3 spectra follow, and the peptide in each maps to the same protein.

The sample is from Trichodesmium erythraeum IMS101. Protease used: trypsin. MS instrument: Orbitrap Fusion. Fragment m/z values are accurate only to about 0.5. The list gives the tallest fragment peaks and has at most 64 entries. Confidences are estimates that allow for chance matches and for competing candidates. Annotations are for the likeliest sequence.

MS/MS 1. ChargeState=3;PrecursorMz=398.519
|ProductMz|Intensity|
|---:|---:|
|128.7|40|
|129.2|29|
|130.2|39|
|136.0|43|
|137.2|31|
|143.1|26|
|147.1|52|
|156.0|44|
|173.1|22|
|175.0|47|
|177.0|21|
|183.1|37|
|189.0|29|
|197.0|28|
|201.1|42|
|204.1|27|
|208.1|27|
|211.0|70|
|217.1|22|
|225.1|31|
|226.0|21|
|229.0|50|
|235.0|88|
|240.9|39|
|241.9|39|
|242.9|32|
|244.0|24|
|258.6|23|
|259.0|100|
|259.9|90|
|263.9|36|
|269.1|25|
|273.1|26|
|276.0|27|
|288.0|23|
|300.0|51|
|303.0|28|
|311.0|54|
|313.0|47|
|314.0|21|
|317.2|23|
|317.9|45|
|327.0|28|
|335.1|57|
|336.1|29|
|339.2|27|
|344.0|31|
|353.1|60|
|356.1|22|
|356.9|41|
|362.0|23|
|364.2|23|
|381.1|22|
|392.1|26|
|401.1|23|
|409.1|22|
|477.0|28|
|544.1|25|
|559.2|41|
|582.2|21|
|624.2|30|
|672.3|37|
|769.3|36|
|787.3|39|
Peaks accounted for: 147.1 y1 +K | 204.1 y2 +G | 335.1 y3 +M | 559.2 y5 +SH | 672.3 y6 +I | 787.3 y7 +D
Sequences that fit:
#1 AGMFDISHMGK (confident)

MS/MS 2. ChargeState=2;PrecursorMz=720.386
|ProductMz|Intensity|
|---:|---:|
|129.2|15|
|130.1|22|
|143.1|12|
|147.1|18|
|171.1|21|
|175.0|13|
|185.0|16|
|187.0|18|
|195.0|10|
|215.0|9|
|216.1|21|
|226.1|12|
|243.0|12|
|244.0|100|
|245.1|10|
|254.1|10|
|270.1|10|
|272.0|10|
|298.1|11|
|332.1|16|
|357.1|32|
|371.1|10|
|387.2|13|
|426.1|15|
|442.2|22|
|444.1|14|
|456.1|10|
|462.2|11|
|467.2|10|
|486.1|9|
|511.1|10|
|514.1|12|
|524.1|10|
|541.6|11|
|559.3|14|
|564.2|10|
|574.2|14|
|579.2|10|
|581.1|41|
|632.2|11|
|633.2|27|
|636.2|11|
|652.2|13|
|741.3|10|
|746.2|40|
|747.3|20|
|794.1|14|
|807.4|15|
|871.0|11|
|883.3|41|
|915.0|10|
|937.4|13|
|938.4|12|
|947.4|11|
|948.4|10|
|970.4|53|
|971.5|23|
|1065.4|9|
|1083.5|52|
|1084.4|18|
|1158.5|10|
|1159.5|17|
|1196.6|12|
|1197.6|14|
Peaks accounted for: 147.1 y1 +K | 633.2 y6 | 746.2 y7 +L | 883.3 y8 +H | 970.4 y9 +S | 1083.5 y10 +L | 1196.6 y11 +I | 244.0 b2 +GW | 357.1 b3 +I | 807.4 b7 | 226.1 b2-H2O | 216.1 a2 | 442.2 a4 or y8²⁺ | 486.1 y5-H2O or y9²⁺ | 747.3 y7 13C | 971.5 y9 13C | 1084.4 y10 13C
Sequences that fit:
#1 GWILSHLENSGVK (confident)

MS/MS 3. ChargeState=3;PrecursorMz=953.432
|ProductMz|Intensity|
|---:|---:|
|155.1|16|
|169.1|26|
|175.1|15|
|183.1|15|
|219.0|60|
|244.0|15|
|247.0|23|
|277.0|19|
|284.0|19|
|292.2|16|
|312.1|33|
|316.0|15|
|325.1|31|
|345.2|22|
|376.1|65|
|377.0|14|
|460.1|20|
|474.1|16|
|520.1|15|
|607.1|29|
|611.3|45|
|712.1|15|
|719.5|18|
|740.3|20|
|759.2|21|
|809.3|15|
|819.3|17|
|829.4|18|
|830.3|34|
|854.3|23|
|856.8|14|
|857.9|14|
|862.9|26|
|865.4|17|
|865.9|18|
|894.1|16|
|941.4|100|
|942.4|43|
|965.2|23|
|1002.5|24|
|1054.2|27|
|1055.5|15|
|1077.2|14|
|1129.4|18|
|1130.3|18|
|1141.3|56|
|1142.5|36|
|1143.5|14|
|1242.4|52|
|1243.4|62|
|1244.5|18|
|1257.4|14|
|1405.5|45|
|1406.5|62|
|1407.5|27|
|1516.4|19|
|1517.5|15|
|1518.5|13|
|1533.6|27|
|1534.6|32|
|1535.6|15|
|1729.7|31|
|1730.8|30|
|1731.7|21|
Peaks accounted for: 175.1 y1 +R | 345.2 y3 +AV | 474.1 y4 +E | 611.3 y5 +H | 740.3 y6 +E | 854.3 y7 +N | 941.4 y8 +S | 1141.3 y10 +SI | 1242.4 y11 +T | 1405.5 y12 +Y | 1533.6 y13 +Q | 1729.7 y15 +PV | 865.9 y15²⁺ | 247.0 b2 +M[Oxidation]V | 376.1 b3 +E | 1129.4 b9 | 809.3 b13²⁺ | 1257.4 b21²⁺ | 219.0 a2 | 856.8 y15-NH3²⁺ or y15-H2O²⁺ | 377.0 b3 13C | 942.4 y8 13C | 1142.5 y10 13C | 1534.6 y13 13C | 1730.8 y15 13C
Sequences that fit:
#1 M[Oxidation]VEFSGWEM[Oxidation]PVQYTSISNEHEAVR (confident)

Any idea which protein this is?
Aminomethyltransferase (gcvT, Q113P0).

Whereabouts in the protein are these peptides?
MVEFSGWEMPVQYTSISNEHEAVR (28-51), AGMFDISHMGK (54-64), GWILSHLENSGVK (138-150).

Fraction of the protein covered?
Residues covered: 48; residues in the protein: 381; coverage: 13%.